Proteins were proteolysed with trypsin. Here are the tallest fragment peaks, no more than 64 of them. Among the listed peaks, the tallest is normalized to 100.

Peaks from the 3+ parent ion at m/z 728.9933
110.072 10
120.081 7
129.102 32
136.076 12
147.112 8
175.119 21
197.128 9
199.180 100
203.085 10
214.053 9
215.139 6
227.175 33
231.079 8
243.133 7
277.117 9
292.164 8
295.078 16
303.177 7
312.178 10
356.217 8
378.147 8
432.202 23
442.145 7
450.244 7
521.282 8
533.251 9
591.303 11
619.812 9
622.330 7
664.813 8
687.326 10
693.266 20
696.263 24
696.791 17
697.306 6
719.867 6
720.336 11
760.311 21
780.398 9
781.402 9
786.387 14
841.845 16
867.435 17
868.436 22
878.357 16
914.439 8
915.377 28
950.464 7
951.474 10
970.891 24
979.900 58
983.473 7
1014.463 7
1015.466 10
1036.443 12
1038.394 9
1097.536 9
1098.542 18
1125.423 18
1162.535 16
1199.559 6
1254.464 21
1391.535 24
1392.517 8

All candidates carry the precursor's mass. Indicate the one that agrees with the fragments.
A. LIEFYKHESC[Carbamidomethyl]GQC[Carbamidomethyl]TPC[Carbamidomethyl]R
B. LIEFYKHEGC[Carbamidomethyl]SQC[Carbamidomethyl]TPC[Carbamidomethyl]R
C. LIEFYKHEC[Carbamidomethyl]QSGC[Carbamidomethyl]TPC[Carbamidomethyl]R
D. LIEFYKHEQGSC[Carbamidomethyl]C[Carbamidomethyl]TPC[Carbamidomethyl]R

Answer A: LIEFYKHESC[Carbamidomethyl]GQC[Carbamidomethyl]TPC[Carbamidomethyl]R. In terms of matched b and y ions, the counts are 16 for A, 14 for B, 14 for C and 14 for D.

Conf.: 99%
Peak identities:
ion	m/z
imm(H)	110.072
imm(F)	120.081
imm(Y)	136.076
y1	175.119
a2	199.180
internal IE-CO	215.139
b2	227.175
internal IE	243.133
internal EF	277.117
internal YK	292.164
b3	356.217
y3	432.202
y4	533.251
y11 2+	696.263
y12 2+	760.311
y13 2+	841.845
y7	878.357
y14 2+	915.377
y15-H2O 2+	970.891
y15 2+	979.900
y16 2+	1036.443
y8	1038.394
y9	1125.423
y10	1254.464
y11	1391.535